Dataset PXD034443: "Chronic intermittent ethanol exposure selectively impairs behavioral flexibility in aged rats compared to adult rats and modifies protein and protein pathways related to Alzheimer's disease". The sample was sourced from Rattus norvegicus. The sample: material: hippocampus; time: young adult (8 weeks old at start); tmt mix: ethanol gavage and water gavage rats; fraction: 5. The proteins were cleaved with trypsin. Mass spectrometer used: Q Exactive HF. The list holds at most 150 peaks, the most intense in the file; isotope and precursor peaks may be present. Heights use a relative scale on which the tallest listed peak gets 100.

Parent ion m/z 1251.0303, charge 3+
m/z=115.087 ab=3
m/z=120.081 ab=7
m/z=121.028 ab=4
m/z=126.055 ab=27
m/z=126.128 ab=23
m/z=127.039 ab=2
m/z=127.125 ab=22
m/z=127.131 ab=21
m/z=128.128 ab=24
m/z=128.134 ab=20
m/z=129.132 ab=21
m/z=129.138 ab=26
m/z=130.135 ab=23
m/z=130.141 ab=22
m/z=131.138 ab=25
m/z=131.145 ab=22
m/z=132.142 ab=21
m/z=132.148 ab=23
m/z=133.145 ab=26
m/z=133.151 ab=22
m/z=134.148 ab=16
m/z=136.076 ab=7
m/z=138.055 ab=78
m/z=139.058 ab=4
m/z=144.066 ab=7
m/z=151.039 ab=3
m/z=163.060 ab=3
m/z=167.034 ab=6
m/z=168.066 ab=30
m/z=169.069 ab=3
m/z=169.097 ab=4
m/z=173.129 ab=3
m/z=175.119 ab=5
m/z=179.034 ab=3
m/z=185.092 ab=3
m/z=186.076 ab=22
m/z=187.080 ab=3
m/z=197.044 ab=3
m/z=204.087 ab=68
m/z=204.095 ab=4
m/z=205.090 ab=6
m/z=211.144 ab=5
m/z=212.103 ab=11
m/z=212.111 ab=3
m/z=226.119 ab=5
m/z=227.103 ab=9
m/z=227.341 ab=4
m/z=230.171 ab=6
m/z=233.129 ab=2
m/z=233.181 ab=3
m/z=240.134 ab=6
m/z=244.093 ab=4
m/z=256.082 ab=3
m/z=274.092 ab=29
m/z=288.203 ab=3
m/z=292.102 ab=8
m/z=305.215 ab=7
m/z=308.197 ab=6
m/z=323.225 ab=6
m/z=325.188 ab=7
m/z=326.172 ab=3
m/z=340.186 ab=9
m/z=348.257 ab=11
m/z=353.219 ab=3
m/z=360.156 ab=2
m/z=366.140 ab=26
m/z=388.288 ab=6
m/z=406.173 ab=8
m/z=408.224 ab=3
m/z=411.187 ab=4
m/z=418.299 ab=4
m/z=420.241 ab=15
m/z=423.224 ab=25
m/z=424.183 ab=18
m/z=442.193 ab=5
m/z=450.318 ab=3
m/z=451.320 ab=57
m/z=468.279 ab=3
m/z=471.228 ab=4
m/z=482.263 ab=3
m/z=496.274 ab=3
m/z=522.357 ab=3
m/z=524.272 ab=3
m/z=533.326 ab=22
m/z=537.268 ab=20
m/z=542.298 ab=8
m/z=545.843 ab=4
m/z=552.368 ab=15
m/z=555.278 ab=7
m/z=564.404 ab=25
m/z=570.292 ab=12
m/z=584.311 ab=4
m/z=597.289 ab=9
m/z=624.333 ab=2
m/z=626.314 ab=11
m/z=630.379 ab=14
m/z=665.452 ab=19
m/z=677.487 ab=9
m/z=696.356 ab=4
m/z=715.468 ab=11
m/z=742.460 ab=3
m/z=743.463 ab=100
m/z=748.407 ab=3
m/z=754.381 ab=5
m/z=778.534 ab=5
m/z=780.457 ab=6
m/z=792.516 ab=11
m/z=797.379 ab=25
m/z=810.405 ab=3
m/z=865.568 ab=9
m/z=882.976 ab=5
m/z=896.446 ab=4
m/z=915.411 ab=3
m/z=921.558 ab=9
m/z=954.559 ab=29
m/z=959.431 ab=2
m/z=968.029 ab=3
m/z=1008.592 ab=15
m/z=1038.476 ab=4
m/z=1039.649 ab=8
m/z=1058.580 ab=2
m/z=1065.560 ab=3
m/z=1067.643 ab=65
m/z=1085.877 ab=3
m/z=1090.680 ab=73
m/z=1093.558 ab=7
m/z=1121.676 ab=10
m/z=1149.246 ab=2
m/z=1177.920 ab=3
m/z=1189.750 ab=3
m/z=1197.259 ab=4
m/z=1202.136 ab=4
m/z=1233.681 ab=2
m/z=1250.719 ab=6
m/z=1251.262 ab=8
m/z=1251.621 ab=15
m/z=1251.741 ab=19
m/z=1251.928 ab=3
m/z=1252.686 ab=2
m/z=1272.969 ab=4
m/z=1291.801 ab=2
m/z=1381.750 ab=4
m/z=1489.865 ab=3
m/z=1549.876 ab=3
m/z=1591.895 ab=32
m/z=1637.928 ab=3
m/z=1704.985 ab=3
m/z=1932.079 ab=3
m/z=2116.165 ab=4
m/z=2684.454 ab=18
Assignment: (tmtpro)-DIPIPNLPPLDFPSPELPLMELSEDILK(tmtpro)
Confidence: confident
Mods: a TMTpro tag on the N-terminus and a TMTpro tag on K28 | Molecular formula: C162[13C]14H282N32[15N]4O50S | Mass error: -0.3 ppm | Cleavages seen: 17 of 27 | Neutral mass: 3750.069 Da | Residues the ladder does not order: P5-N6, P8-D11, F12-E16, P18-L19, M20-E21
Fragment matches: 743.463 [b(4)]; 1067.643 [b(7)]; 451.320 [y(1)]; 1591.895 [y(11)]; 954.559 [b(6)]; 129.138 [tag reporter]; 133.145 [tag reporter]; 423.224 [int(PPLD)]; 564.404 [y(2)]; 131.138 [tag reporter]; 128.128 [tag reporter]; 130.135 [tag reporter]; 132.148 [tag reporter]; 126.128 [tag reporter]; 130.141 [tag reporter]; 127.125 [tag reporter]; 131.145 [tag reporter]; 533.326 [b(2)]; 133.151 [tag reporter]; 127.131 [tag reporter]; 129.132 [tag reporter]; 132.142 [tag reporter]; 128.134 [tag reporter]; 2684.454 [y(21)]; 134.148 [tag reporter]; 1008.592 [y(6)]; 420.241 [b(1)]; 630.379 [b(3)]; 570.292 [int(PPLDF)]; 715.468 [a(4)]; 792.516 [y(4)]; 1121.676 [y(7)]; 677.487 [y(3)]; 921.558 [y(5)]; 340.186 [int(PEL)]; 1039.649 [a(7)]; 305.215 [whole tag]; 120.081 [F immonium]; 325.188 [int(IPN)]; 308.197 [int(PIP)]; 471.228 [int(PLME)]; 411.187 [int(PSPE)]; 584.311 [int(PLMEL)]; 1381.750 [y(9)]; 1489.865 [b(11)]; 524.272 [int(PSPEL)]; 326.172 [int(PLD)]; 1704.985 [y(12)]; 1233.681 [y(8)-NH3]; 360.156 [int(DFP)]